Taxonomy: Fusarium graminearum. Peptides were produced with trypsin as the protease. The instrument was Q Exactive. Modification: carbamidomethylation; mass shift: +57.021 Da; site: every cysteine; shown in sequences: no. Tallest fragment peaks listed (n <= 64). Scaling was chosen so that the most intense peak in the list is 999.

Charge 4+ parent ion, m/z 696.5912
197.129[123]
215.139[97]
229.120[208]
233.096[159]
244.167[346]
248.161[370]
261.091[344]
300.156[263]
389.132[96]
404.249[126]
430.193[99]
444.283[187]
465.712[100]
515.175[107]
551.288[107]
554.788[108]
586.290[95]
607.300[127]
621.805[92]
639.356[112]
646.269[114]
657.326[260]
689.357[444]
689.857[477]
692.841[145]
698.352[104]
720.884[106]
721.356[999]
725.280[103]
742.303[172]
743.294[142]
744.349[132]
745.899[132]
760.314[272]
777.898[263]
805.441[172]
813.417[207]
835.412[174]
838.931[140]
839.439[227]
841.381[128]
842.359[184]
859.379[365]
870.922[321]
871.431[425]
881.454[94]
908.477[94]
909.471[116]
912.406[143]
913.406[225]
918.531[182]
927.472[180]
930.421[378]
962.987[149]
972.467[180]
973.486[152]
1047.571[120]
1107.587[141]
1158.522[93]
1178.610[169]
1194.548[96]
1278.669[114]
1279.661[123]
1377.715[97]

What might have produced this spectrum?
N(deam)GTDGSLNVAIDAIGAAAAQHHFM(ox)GVTK
ID confidence: almost certain

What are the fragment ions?
int ID 229.120
y2 248.161
int AID 300.156
b4 389.132
y4 404.249
b6-H2O 515.175
y5 551.288
y10(2+) 586.290
y11(2+) 621.805
b7 646.269
y12(2+) 657.326
y14-CH4SO(2+) 689.357
y14-CH4SO(2+) M+1 689.857
y13(2+) 692.841
y6 698.352
y14(2+) 721.356
b8-H2O 742.303
b8-NH3 743.294
y15-CH4SO(2+) 745.899
b8 760.314
y15(2+) 777.898
y16(2+) 813.417
y7 835.412
y17-CH4SO(2+) 838.931
y17-CH4SO(2+) M+1 839.439
b9-H2O 841.381
b9-NH3 842.359
b9 859.379
y17(2+) 870.922
y17(2+) M+1 871.431
y8-CH4SO 908.477
b10-H2O 912.406
b10-NH3 913.406
y18(2+) 927.472
b10 930.421
y19(2+) 962.987
y8 972.467
b12 1158.522
y11-CH4SO 1178.610

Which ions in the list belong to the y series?
y2, y4, y5, y6, y7, y8, y10, y11, y12, y13, y14, y15, y16, y17, y18 and y19.

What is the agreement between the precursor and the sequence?
Referenced to the computed m/z of 696.5909, the error is +0.4 ppm.

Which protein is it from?
Phospho-2-dehydro-3-deoxyheptonate aldolase (FUG_LOCUS829, A0A4E9D1C3, Gibberella zeae), residues 188 to 215.

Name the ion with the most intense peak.
That's y14(2+) at m/z 721.356, in other words the last 14 residues (GAAAAQHHFMGVTK), charge 2+.